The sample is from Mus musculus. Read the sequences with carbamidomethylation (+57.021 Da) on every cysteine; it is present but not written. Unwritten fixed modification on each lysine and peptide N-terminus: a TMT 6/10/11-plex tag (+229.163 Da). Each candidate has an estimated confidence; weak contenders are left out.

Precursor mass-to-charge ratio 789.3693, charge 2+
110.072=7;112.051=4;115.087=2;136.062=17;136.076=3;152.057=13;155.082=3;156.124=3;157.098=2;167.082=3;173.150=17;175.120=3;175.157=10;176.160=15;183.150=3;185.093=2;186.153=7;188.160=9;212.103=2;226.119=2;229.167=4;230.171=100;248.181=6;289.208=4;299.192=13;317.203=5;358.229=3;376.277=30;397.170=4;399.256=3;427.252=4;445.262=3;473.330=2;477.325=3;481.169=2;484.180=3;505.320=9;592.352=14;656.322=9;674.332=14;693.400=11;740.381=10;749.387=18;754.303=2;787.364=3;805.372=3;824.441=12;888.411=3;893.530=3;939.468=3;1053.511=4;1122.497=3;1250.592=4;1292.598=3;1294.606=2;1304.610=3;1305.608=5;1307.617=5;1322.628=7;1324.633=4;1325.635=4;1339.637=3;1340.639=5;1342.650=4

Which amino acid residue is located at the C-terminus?
K = lysine.

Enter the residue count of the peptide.
9 residues.

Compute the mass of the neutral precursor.
1576.724 Da = 2 × (m/z − 1.00728).

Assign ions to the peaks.
- 230.171: whole tag
- 376.277: y1
- 397.170: b1
- 427.252: b2-98
- 505.320: y2
- 592.352: y3
- 656.322: b4-98
- 693.400: y4
- 740.381: prec-98^2+
- 754.303: b4
- 787.364: b5-98
- 824.441: y5
- 888.411: b6-98
- 939.468: y6
- 1053.511: y7

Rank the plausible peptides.
S[Phospho]QNDMTSEK
Estimated confidence: 99%